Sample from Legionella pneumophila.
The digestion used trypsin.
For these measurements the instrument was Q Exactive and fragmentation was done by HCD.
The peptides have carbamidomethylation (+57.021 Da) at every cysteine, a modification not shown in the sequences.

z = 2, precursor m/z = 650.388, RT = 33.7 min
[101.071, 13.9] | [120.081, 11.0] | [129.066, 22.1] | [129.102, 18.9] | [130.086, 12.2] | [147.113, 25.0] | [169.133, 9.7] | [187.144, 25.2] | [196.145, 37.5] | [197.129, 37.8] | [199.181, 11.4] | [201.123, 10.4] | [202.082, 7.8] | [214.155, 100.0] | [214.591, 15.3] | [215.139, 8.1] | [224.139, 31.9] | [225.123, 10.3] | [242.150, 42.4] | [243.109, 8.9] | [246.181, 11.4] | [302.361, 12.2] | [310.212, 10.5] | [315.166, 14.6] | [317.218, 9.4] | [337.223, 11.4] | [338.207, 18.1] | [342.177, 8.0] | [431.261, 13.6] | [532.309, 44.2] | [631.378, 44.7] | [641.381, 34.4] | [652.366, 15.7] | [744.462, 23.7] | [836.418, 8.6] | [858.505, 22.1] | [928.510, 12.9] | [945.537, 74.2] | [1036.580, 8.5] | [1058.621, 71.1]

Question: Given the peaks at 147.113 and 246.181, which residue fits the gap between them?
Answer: The peaks are 99.068 apart, matching valine (V) with residue mass 99.068.

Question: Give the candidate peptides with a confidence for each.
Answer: QIISNLVTNAVK - very high, 99%

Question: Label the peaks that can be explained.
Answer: a1 (101.071), y1-H2O (129.102), y1-NH3 (130.086), y1 (147.113), int(IS) (201.123), int(SN) (202.082), a2 (214.155), b2-H2O (224.139), b2-NH3 (225.123), b2 (242.150), y2 (246.181), int(ISN) (315.166), y3 (317.218), b3-H2O (337.223), b3-NH3 (338.207), y4 (431.261), y5 (532.309), y6 (631.378), precursor-H2O^2+ (641.381), b6-NH3 (652.366), y7 (744.462), y8 (858.505), y9-NH3 (928.510), y9 (945.537), b10-H2O (1036.580), y10 (1058.621)

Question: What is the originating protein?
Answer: histidine kinase (JBK99_00090, A0AAN5Q0P6), residues 416 to 427 (other genes whose proteins hold it: 5).